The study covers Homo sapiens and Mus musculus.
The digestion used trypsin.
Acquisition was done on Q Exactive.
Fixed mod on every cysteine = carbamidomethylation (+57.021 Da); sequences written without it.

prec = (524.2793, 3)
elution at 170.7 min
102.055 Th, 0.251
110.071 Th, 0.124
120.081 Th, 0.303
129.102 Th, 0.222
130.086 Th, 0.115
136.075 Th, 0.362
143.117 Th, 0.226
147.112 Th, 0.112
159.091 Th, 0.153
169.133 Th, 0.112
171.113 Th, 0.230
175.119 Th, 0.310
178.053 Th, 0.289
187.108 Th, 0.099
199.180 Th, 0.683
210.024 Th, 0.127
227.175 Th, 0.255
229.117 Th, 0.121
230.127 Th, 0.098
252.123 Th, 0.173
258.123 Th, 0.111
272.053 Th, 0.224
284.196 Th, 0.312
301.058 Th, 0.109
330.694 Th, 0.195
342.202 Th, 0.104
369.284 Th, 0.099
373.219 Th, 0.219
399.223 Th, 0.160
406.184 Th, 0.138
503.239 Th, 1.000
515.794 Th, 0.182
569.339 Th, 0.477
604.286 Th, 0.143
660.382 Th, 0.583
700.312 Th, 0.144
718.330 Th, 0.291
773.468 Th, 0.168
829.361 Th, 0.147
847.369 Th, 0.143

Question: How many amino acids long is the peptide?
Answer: 14 residues in total.

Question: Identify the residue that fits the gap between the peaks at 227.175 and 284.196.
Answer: They sit 57.021 apart, and that matches glycine (G) (residue mass 57.021).

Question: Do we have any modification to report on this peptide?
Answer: No.

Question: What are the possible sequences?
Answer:
1) LLGILDVENTPCAR (high, 99%)

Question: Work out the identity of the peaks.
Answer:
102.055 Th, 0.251 [immonium E]
110.071 Th, 0.124 [unknown]
120.081 Th, 0.303 [unknown]
129.102 Th, 0.222 [unknown]
130.086 Th, 0.115 [unknown]
136.075 Th, 0.362 [unknown]
143.117 Th, 0.226 [int(LG-CO)]
147.112 Th, 0.112 [unknown]
159.091 Th, 0.153 [unknown]
169.133 Th, 0.112 [unknown]
171.113 Th, 0.230 [int(LG)]
175.119 Th, 0.310 [y1]
178.053 Th, 0.289 [unknown]
187.108 Th, 0.099 [unknown]
199.180 Th, 0.683 [a2]
210.024 Th, 0.127 [unknown]
227.175 Th, 0.255 [b2]
229.117 Th, 0.121 [int(LD)]
230.127 Th, 0.098 [unknown]
252.123 Th, 0.173 [y4^2]
258.123 Th, 0.111 [unknown]
272.053 Th, 0.224 [unknown]
284.196 Th, 0.312 [b3]
301.058 Th, 0.109 [unknown]
330.694 Th, 0.195 [unknown]
342.202 Th, 0.104 [int(ILD)]
369.284 Th, 0.099 [unknown]
373.219 Th, 0.219 [unknown]
399.223 Th, 0.160 [int(GILD)]
406.184 Th, 0.138 [y3]
503.239 Th, 1.000 [y4]
515.794 Th, 0.182 [unknown]
569.339 Th, 0.477 [unknown]
604.286 Th, 0.143 [y5]
660.382 Th, 0.583 [unknown]
700.312 Th, 0.144 [y6-H2O]
718.330 Th, 0.291 [y6]
773.468 Th, 0.168 [unknown]
829.361 Th, 0.147 [y7-H2O]
847.369 Th, 0.143 [y7]

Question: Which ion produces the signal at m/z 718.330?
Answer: The peak at m/z 718.330 is y6: the last 6 residues (NTPCAR), charge 1+.